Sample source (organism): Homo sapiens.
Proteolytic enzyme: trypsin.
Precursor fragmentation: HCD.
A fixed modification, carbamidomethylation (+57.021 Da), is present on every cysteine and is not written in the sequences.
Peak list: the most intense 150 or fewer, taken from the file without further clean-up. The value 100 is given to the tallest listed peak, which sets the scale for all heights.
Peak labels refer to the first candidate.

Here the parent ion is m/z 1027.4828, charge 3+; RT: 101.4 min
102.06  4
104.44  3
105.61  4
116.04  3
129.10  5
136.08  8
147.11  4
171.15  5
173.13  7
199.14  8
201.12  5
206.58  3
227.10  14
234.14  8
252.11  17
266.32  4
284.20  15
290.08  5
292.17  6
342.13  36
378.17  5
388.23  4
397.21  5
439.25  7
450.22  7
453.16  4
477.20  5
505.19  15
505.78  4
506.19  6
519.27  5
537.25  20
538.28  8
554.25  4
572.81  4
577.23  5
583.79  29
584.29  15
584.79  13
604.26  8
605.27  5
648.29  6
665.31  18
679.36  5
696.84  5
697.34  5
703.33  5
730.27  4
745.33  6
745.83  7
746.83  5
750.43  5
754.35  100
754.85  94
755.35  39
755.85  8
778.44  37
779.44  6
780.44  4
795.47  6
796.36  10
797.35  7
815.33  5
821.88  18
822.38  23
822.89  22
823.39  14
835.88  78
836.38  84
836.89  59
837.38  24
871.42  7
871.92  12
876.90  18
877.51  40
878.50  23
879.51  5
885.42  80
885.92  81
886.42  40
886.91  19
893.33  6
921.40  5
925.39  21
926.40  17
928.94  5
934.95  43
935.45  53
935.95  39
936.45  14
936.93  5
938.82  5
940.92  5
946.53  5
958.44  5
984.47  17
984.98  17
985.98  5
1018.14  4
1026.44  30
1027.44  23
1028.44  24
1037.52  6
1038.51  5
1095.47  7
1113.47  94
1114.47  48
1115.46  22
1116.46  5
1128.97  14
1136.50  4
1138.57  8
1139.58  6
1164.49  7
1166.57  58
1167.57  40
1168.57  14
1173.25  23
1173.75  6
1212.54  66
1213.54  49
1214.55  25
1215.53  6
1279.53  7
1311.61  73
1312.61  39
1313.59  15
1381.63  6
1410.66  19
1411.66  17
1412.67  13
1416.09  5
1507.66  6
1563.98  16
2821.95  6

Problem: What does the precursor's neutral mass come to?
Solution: M = (m/z − 1.00728) × 3 = 3079.427 Da.

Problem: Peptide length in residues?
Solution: Number of residues: 27.

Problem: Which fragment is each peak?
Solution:
147.11,y1
234.14,y2
450.22,y4
537.25,y5
665.31,y6
796.36,y7
925.39,y8
1113.47,y10
1212.54,y11
1311.61,y12
1410.66,y13
252.11,b2
679.36,b6
778.44,b7
877.51,b8
439.25,b8++
1037.52,b9
519.27,b9++
1166.57,b10
583.79,b10++
696.84,b12++
754.35,b13++
835.88,b14++
885.42,b15++
934.95,b16++
984.47,b17++
129.10,y1-H2O
648.29,y6-NH3
1095.47,y10-H2O
697.34,y13-NH3++
745.33,b13-H2O++
745.83,b13-NH3++
876.90,b15-NH3++
750.43,a7
1138.57,a10
171.15,int VV-CO
173.13,int VT-CO
199.14,int VV
201.12,int VT
227.10,int EP
290.08,int CE
342.13,int PED
505.19,int PEDY
604.26,int PEDYV
703.33,int PEDYVV
102.06,immonium E
136.08,immonium Y
506.19,int PEDY isotope
584.29,b10++ isotope
754.85,b13++ isotope
755.35,b13++ 2nd isotope
755.85,b13++ 3rd isotope
779.44,b7 isotope
780.44,b7 2nd isotope
797.35,y7 isotope
836.38,b14++ isotope
836.89,b14++ 2nd isotope
885.92,b15++ isotope
886.42,b15++ 2nd isotope
886.91,b15++ 3rd isotope
926.40,y8 isotope
935.45,b16++ isotope
935.95,b16++ 2nd isotope
936.45,b16++ 3rd isotope
984.98,b17++ isotope
1038.51,b9 isotope
1114.47,y10 isotope
1167.57,b10 isotope
1168.57,b10 2nd isotope
1213.54,y11 isotope
1214.55,y11 2nd isotope
1312.61,y12 isotope
1411.66,y13 isotope
1412.67,y13 2nd isotope

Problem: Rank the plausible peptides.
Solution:
#1 NHARVTVVCEPEDYVVVSTEMQSSESK, probability 0.99

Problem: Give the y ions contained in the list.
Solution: y1, y2, y4, y5, y6, y7, y8, y10, y11, y12 and y13.

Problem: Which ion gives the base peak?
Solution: The peak at m/z 754.35 belongs to b13++, i.e. the first 13 residues (NHARVTVVCEPED), charge 2+.

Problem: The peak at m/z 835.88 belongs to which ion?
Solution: mz=835.88; ion=b14++; description=the first 14 residues (NHARVTVVCEPEDY), charge 2+